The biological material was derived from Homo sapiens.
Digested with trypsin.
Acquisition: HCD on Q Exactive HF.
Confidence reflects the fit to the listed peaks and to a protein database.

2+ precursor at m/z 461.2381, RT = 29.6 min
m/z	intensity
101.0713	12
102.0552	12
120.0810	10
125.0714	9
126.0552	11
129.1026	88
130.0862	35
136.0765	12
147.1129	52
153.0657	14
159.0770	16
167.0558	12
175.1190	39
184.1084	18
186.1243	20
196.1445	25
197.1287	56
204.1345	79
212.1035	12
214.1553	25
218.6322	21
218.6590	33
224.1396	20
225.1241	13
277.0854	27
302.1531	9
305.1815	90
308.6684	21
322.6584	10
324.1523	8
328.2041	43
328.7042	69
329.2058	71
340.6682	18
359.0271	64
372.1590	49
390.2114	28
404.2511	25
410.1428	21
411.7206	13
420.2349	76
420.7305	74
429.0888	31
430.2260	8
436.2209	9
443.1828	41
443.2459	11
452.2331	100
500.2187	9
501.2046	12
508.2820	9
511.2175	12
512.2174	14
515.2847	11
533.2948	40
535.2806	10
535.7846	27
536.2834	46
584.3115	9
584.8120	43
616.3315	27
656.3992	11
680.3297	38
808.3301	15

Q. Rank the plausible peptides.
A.
* QLM(ox)EVTGK 99%

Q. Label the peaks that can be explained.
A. y1 147.11; y2 204.13; y3 305.18; y4 404.25; y5 533.29; y6 680.33; y6²⁺ 340.67; y1-H2O 129.10; y1-NH3 130.09; y2-H2O 186.12; y5-H2O 515.28; y6-CH4SO 616.33; y6-CH4SO²⁺ 308.67; b2-H2O 224.14; b2-NH3 225.12; b3-NH3 372.16; b4-H2O 500.22; b4-NH3 501.20; a1 101.07; a2 214.16; p-H2O²⁺ 452.23; imm. E 102.06

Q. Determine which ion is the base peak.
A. At m/z 452.2331: p-H2O²⁺, corresponding to the whole peptide after loss of water.

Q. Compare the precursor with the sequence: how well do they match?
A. The calculated m/z is 461.2391, so the error is -2.2 ppm.